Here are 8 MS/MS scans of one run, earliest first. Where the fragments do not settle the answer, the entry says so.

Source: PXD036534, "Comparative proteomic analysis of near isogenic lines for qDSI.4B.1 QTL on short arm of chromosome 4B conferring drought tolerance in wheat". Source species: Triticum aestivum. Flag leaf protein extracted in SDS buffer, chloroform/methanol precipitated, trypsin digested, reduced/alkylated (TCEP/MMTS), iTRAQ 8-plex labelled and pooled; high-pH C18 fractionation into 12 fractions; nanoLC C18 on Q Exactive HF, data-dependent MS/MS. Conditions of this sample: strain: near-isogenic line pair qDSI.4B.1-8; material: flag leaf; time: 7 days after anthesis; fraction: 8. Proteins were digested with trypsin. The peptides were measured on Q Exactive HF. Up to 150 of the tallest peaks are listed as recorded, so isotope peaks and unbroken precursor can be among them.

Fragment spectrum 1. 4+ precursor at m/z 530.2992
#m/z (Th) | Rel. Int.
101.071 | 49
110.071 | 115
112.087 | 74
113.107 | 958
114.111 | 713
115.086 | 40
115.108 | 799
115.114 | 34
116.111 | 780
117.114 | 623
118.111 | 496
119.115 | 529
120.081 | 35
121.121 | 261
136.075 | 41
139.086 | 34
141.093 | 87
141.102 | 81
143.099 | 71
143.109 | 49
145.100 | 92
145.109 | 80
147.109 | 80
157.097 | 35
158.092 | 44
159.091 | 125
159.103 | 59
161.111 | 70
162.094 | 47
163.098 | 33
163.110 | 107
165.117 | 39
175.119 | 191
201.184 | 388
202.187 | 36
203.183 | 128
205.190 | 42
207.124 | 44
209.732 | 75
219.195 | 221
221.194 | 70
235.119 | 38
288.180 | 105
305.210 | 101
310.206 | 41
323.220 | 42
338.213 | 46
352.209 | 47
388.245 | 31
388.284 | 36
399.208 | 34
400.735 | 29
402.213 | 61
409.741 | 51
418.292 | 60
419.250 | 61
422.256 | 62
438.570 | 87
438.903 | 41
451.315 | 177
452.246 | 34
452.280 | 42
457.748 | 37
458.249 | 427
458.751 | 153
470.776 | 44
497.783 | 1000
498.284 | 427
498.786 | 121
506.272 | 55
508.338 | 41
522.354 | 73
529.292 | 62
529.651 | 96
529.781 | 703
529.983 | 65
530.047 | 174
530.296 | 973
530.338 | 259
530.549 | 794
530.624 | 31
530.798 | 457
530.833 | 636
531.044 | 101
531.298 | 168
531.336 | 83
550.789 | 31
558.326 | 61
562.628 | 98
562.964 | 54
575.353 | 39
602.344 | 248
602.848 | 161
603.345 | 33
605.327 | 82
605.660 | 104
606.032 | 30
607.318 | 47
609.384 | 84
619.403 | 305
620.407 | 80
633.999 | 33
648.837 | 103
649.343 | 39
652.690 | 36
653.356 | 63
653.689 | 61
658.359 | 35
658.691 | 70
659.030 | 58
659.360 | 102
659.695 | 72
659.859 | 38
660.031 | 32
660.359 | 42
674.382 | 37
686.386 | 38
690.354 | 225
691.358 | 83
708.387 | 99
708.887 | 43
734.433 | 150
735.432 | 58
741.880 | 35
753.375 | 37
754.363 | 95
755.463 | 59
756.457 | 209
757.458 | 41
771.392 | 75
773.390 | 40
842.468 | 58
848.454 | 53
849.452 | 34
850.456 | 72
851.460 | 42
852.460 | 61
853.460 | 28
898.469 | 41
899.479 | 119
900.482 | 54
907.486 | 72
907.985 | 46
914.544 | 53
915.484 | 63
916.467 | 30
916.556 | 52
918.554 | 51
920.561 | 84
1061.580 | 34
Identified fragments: 451.315 y1; 522.354 y2; 619.403 y3; 310.206 y3++; 602.344 y8++; 708.387 y10++; 850.456 y12++; 419.250 b1; 575.353 b2; 288.180 b2++; 352.209 b3++; 400.735 b4++; 915.484 b5; 458.249 b5++; 550.789 b7++; 438.570 b9+++; 558.326 b2-NH3; 686.386 b3-NH3; 898.469 b5-NH3; 648.837 b9-NH3++; 741.880 b10-NH3++; 530.296 prec++++; 399.208 internal-GQGR; 101.071 imm Q; 112.087 imm R-NH3; 159.091 imm W; 305.210 tag ion; 113.107 reporter; 114.111 reporter; 115.108 reporter; 115.114 reporter; 116.111 reporter; 117.114 reporter; 118.111 reporter; 119.115 reporter; 121.121 reporter; 438.903 b9+++ iso1; 458.751 b5++ iso1; 530.549 prec++++ iso1; 530.798 prec++++ iso2; 531.044 prec++++ iso3; 602.848 y8++ iso1; 603.345 y8++ iso2; 620.407 y3 iso1; 649.343 b9-NH3++ iso1; 708.887 y10++ iso1
Best match: (itraq8)-NRQPN(deam)GQGRWPAK(itraq8), near certain, 99%

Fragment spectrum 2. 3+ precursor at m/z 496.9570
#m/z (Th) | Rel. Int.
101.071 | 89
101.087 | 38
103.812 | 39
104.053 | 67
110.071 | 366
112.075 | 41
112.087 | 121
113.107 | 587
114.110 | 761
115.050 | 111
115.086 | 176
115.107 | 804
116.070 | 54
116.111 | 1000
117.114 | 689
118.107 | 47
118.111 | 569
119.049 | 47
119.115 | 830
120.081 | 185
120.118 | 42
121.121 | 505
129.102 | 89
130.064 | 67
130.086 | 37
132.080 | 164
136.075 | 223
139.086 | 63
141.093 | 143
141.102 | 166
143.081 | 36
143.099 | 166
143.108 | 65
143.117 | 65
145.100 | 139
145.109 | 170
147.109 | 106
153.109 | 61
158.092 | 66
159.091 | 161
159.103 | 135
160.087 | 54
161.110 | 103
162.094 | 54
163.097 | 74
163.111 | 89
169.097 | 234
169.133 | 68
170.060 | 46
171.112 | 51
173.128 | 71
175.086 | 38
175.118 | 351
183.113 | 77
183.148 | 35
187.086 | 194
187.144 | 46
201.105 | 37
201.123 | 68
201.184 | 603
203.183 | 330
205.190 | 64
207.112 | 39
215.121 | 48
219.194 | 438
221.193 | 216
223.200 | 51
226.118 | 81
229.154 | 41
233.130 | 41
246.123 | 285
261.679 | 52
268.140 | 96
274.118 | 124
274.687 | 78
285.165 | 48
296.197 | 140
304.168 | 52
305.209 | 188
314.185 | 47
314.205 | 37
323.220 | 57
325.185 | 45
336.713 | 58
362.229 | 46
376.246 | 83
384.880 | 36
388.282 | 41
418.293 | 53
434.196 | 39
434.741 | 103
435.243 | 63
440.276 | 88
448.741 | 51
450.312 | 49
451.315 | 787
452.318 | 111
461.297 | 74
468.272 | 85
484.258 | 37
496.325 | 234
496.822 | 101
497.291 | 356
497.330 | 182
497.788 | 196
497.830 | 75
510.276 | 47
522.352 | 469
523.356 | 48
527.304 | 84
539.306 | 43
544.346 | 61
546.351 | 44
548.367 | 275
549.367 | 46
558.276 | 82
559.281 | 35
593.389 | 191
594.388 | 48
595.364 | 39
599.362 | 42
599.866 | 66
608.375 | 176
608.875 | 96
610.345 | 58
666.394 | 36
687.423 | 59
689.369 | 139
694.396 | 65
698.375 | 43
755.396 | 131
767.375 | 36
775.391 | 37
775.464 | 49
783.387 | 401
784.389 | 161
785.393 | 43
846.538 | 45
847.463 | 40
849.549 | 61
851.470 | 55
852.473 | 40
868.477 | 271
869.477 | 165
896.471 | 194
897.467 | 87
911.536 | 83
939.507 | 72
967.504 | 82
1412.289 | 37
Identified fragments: 451.315 y1; 522.352 y2; 261.679 y2++; 593.389 y3; 544.346 y8++; 608.375 y9++; 274.118 b2; 558.276 b4; 783.387 b7; 896.471 b8; 448.741 b8++; 967.504 b9; 484.258 b9++; 599.866 y9-NH3++; 246.123 a2; 755.396 a7; 868.477 a8; 939.507 a9; 226.118 internal-PAG; 101.071 imm Q; 112.087 imm R-NH3; 159.091 imm W; 305.209 tag ion; 113.107 reporter; 114.110 reporter; 115.107 reporter; 116.111 reporter; 117.114 reporter; 118.107 reporter; 118.111 reporter; 119.115 reporter; 120.118 reporter; 121.121 reporter; 452.318 y1 iso1; 523.356 y2 iso1; 559.281 b4 iso1; 594.388 y3 iso1; 608.875 y9++ iso1; 784.389 b7 iso1; 785.393 b7 iso2; 869.477 a8 iso1; 897.467 b8 iso1
Best match: SWQRPAGLAAK(itraq8), near certain, 99%

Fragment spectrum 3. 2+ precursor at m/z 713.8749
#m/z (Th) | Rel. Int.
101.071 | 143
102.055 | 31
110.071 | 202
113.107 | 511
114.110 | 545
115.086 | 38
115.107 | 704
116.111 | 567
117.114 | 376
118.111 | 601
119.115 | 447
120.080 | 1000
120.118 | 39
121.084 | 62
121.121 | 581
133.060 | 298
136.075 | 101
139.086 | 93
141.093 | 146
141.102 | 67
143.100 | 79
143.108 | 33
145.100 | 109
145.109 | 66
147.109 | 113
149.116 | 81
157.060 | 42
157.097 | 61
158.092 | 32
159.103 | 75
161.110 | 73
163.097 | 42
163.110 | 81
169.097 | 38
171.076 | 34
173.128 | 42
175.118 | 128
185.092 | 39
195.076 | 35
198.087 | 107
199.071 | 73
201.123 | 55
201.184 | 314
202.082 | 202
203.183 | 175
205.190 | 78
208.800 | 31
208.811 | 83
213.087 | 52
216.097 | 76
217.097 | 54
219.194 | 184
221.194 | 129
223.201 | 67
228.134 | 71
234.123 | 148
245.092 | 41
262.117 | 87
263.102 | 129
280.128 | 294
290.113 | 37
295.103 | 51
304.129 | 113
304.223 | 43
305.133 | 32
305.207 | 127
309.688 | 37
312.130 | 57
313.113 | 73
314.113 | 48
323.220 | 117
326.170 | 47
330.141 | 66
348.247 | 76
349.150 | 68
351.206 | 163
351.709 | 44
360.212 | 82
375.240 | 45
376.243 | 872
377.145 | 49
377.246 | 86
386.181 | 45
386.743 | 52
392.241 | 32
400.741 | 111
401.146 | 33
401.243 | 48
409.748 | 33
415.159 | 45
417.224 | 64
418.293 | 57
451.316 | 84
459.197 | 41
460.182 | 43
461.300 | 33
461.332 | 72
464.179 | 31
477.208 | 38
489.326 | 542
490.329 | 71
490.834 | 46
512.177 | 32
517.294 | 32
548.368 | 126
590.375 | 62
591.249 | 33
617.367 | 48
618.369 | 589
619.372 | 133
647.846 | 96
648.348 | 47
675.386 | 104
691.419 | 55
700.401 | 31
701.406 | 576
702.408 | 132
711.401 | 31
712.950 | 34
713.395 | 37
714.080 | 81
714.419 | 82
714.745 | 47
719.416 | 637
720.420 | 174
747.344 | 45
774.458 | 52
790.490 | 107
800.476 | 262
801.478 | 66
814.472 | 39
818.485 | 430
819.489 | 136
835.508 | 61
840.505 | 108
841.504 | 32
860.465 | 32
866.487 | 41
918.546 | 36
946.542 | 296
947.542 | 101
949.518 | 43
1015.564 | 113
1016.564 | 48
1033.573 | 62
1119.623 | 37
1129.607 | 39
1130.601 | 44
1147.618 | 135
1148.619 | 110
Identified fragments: 133.060 y1; 280.128 y2; 376.243 b1; 489.326 b2; 618.369 b3; 719.416 b4; 818.485 b5; 946.542 b6; 1033.573 b7; 1147.618 b8; 262.117 y2-H2O; 263.102 y2-NH3; 377.145 y3-NH3; 464.179 y4-NH3; 591.249 y5-H2O; 701.406 b4-H2O; 800.476 b5-H2O; 1015.564 b7-H2O; 1129.607 b8-H2O; 1130.601 b8-NH3; 348.247 a1; 461.332 a2; 590.375 a3; 691.419 a4; 790.490 a5; 918.546 a6; 1119.623 a8; 173.128 internal-TV-CO; 198.087 internal-QS-H2O; 201.123 internal-TV; 202.082 internal-SN; 216.097 internal-QS; 228.134 internal-VQ; 312.130 internal-QSN-H2O; 330.141 internal-QSN; 349.150 internal-SNF; 477.208 internal-QSNF; 101.071 imm Q; 102.055 imm E; 305.207 tag ion; 113.107 reporter; 114.110 reporter; 115.107 reporter; 116.111 reporter; 117.114 reporter; 118.111 reporter; 119.115 reporter; 120.118 reporter; 121.121 reporter; 377.246 b1 iso1; 490.329 b2 iso1; 619.372 b3 iso1; 702.408 b4-H2O iso1; 720.420 b4 iso1; 801.478 b5-H2O iso1; 819.489 b5 iso1; 947.542 b6 iso1; 1016.564 b7-H2O iso1; 1148.619 b8 iso1
Best match: (itraq8)-AIETVQSNFN, near certain, 99%

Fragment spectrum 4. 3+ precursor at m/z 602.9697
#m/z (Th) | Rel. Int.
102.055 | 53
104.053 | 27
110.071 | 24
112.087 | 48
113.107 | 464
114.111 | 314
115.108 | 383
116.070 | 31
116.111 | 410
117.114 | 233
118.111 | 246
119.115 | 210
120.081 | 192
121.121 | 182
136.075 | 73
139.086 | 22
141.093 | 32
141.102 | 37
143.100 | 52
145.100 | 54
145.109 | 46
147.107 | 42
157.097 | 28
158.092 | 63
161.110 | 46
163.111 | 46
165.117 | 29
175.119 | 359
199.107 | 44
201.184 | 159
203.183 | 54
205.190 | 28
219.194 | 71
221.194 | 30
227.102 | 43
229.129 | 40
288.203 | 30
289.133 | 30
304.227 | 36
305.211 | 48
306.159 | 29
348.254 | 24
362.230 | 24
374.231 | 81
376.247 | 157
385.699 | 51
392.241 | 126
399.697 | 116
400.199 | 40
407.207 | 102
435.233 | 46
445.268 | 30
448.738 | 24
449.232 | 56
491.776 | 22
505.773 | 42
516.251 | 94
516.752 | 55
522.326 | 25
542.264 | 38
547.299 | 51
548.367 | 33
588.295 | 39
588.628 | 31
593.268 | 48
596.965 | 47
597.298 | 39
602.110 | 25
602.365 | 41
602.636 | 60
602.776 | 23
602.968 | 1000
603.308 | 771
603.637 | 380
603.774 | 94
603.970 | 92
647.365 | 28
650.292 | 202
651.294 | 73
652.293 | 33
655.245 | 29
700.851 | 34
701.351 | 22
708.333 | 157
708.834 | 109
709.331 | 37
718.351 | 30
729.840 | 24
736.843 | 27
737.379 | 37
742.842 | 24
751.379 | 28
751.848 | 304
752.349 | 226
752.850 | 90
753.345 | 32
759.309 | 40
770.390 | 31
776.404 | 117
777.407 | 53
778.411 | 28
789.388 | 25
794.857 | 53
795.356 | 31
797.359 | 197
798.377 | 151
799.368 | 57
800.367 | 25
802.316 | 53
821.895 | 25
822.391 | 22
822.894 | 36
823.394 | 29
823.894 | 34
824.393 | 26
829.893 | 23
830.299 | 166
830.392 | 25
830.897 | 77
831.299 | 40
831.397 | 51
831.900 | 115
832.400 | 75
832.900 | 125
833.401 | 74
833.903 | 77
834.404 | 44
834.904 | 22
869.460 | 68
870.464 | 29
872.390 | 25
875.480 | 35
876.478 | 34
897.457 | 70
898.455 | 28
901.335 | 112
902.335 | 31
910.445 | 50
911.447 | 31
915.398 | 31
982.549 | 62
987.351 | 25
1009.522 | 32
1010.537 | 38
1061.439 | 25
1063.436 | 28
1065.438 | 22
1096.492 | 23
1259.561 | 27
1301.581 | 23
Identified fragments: none made
Best match: no reliable match

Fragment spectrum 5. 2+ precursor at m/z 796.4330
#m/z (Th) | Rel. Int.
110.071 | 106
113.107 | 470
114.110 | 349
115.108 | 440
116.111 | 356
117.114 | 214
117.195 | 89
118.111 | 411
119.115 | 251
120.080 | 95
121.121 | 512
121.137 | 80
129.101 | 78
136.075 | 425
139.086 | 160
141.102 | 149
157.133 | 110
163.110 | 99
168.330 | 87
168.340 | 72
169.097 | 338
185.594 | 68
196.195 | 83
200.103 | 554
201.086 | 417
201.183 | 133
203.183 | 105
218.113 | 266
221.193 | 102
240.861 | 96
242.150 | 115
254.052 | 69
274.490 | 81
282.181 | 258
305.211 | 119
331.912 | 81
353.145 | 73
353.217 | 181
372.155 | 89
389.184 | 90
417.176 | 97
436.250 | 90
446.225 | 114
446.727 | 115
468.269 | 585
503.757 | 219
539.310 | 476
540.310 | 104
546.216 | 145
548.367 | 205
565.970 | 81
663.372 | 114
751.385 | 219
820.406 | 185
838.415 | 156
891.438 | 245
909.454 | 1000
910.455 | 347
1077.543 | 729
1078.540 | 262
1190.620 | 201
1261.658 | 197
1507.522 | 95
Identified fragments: 218.113 y2; 468.269 b1; 539.310 b2; 751.385 b4; 838.415 b5; 909.454 b6; 1077.543 b8; 1190.620 b9; 1261.658 b10; 200.103 y2-H2O; 201.086 y2-NH3; 820.406 b5-H2O; 891.438 b6-H2O; 141.102 internal-AP-CO; 169.097 internal-AP; 242.150 internal-IQ; 353.217 internal-APAL; 136.075 imm Y; 305.211 tag ion; 113.107 reporter; 114.110 reporter; 115.108 reporter; 116.111 reporter; 117.114 reporter; 118.111 reporter; 119.115 reporter; 121.121 reporter; 540.310 b2 iso1; 910.455 b6 iso1; 1078.540 b8 iso1
Best match: (itraq8)-YAPDSAPALAIQA, near certain, 99%

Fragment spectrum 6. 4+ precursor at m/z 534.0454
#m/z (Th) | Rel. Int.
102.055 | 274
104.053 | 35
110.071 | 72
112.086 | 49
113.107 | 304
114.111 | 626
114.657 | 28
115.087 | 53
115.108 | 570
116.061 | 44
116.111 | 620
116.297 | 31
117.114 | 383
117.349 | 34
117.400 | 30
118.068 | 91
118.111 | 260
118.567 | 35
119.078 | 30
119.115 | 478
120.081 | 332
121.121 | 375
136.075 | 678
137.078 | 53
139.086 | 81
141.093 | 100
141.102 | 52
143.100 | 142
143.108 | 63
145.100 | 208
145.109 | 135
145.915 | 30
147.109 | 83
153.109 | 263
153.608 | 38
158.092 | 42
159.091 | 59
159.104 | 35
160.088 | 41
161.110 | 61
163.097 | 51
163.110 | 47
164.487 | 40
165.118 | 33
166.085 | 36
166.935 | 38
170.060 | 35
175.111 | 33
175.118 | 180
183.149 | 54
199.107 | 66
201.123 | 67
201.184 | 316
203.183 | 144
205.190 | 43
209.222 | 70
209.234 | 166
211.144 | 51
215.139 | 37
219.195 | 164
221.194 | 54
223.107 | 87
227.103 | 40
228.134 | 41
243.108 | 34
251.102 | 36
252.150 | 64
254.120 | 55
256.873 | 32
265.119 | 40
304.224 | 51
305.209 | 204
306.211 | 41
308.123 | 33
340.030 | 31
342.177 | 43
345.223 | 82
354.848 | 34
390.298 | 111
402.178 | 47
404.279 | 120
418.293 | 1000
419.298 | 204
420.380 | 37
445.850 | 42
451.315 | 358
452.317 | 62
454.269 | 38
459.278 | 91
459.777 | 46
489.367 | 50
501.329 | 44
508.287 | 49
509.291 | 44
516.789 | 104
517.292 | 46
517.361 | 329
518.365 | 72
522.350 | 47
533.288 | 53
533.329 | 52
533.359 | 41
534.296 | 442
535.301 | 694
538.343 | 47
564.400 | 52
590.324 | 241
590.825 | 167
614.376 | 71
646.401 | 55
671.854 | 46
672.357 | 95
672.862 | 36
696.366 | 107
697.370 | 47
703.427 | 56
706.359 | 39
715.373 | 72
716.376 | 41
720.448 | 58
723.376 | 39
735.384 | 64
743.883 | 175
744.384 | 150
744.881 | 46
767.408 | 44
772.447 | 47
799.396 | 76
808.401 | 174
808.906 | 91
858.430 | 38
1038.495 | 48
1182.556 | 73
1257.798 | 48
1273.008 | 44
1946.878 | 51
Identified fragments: 451.315 y1; 614.376 y2; 459.278 y4++; 516.789 y5++; 590.324 y6++; 671.854 y7++; 715.373 y8++; 743.883 y9++; 808.401 y10++; 418.293 b1; 517.361 b2; 646.401 b3; 703.427 b4; 706.359 y8-H2O++; 799.396 y10-H2O++; 772.447 b5-H2O; 390.298 a1; 489.367 a2; 223.107 internal-SY-CO; 251.102 internal-SY; 308.123 internal-GSY; 102.055 imm E; 112.086 imm R-NH3; 136.075 imm Y; 305.209 tag ion; 113.107 reporter; 114.111 reporter; 115.108 reporter; 116.111 reporter; 117.114 reporter; 118.111 reporter; 119.115 reporter; 121.121 reporter; 137.078 imm Y iso1; 306.211 tag ion iso1; 419.298 b1 iso1; 452.317 y1 iso1; 459.777 y4++ iso1; 517.292 y5++ iso1; 518.365 b2 iso1; 590.825 y6++ iso1; 672.357 y7++ iso1; 672.862 y7++ iso2; 744.384 y9++ iso1; 744.881 y9++ iso2; 808.906 y10++ iso1
Best match: (itraq8)-LVEGSYFDRFYK(itraq8) as its M+1 isotope, near certain, 99%

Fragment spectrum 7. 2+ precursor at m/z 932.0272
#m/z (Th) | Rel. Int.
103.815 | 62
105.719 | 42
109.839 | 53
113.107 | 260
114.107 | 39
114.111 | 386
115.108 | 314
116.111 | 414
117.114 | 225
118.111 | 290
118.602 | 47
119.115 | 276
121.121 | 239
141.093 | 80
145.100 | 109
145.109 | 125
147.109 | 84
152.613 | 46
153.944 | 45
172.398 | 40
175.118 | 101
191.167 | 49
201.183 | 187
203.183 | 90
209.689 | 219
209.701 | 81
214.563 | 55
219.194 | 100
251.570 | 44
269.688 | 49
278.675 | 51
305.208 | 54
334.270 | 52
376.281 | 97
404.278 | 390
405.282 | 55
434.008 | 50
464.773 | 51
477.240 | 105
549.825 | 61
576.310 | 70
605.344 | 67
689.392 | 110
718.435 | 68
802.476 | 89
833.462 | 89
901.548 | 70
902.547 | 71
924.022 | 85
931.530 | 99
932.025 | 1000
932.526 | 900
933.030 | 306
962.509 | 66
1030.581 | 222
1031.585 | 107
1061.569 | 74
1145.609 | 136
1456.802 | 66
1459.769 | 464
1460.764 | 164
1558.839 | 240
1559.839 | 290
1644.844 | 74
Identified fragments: 175.118 y1; 477.240 y5; 576.310 y6; 689.392 y7; 802.476 y8; 901.548 y9; 1030.581 y10; 1145.609 y11; 1459.769 y14; 404.278 b1; 605.344 b3; 718.435 b4; 833.462 b5; 962.509 b6; 1061.569 b7; 376.281 a1; 932.025 prec++; 113.107 reporter; 114.107 reporter; 114.111 reporter; 115.108 reporter; 116.111 reporter; 117.114 reporter; 118.111 reporter; 119.115 reporter; 121.121 reporter; 405.282 b1 iso1; 902.547 y9 iso1; 932.526 prec++ iso1; 933.030 prec++ iso2; 1031.585 y10 iso1; 1460.764 y14 iso1
Best match: (itraq8)-VSNLDEVILVGGSTR, near certain, 99%

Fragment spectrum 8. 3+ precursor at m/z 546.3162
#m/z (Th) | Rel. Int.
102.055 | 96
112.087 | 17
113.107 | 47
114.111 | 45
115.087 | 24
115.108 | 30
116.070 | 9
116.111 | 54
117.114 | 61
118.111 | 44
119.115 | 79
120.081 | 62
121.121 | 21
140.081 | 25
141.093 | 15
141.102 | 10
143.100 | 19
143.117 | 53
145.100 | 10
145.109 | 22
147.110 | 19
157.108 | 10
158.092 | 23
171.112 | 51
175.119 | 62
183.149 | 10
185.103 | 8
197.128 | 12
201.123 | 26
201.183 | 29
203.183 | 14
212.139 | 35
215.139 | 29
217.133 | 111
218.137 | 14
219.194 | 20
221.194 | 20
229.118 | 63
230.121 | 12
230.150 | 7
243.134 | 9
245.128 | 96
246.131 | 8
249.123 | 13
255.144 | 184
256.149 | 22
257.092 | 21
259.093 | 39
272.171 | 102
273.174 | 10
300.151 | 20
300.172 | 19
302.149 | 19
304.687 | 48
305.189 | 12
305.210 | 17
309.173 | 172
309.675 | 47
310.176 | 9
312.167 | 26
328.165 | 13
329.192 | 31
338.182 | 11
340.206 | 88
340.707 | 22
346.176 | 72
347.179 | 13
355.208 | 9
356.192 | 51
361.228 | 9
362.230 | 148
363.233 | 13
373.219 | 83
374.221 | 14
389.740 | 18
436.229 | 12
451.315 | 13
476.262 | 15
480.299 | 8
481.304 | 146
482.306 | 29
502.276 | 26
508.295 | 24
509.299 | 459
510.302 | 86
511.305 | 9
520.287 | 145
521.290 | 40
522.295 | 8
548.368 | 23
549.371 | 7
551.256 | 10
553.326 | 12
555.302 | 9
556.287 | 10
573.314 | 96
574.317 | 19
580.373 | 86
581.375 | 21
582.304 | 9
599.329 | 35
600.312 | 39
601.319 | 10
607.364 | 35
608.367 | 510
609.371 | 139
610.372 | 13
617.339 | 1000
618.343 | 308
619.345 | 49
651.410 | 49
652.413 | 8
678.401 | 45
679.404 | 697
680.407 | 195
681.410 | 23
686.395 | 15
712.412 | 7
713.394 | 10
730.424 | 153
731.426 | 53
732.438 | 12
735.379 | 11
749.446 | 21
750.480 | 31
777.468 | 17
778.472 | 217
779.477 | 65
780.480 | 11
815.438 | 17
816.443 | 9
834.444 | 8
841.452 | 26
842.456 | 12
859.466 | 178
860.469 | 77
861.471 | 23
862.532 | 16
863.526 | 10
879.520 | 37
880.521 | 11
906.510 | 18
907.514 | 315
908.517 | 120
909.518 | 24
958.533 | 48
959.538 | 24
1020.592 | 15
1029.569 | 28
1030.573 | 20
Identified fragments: 175.119 y1; 272.171 y2; 373.219 y3; 520.287 y4; 617.339 y5; 309.173 y5++; 730.424 y6; 859.466 y7; 958.533 y8; 1029.569 y9; 362.230 b1; 509.299 b2; 608.367 b3; 679.404 b4; 778.472 b5; 907.514 b6; 1020.592 b7; 157.108 y1-H2O; 158.092 y1-NH3; 255.144 y2-NH3; 355.208 y3-H2O; 356.192 y3-NH3; 502.276 y4-H2O; 599.329 y5-H2O; 600.312 y5-NH3; 300.172 y5-H2O++; 712.412 y6-H2O; 713.394 y6-NH3; 841.452 y7-H2O; 481.304 a2; 580.373 a3; 651.410 a4; 750.480 a5; 879.520 a6; 143.117 internal-VA-CO; 171.112 internal-VA; 201.123 internal-VE-CO; 215.139 internal-EI-CO; 217.133 internal-PF-CO; 229.118 internal-VE; 243.134 internal-EI; 245.128 internal-PF; 249.123 internal-FT; 328.165 internal-PFT-H2O; 346.176 internal-PFT; 102.055 imm E; 112.087 imm R-NH3; 305.210 tag ion; 113.107 reporter; 114.111 reporter; 115.108 reporter; 116.111 reporter; 117.114 reporter; 118.111 reporter; 119.115 reporter; 121.121 reporter; 218.137 internal-PF-CO iso1; 230.121 internal-VE iso1; 246.131 internal-PF iso1; 256.149 y2-NH3 iso1; 273.174 y2 iso1; 309.675 y5++ iso1; 310.176 y5++ iso2; 347.179 internal-PFT iso1; 363.233 b1 iso1; 374.221 y3 iso1; 482.306 a2 iso1; 510.302 b2 iso1; 511.305 b2 iso2; 521.290 y4 iso1; 522.295 y4 iso2; 581.375 a3 iso1; 601.319 y5-NH3 iso1; 609.371 b3 iso1; 610.372 b3 iso2; 618.343 y5 iso1; 619.345 y5 iso2; 652.413 a4 iso1; 680.407 b4 iso1; 681.410 b4 iso2; 731.426 y6 iso1; 779.477 b5 iso1; 780.480 b5 iso2; 842.456 y7-H2O iso1; 860.469 y7 iso1; 861.471 y7 iso2; 880.521 a6 iso1; 908.517 b6 iso1; 909.518 b6 iso2; 959.538 y8 iso1; 1030.573 y9 iso1
Best match: (itraq8)-GFVAVEIPFTPR, near certain, 99%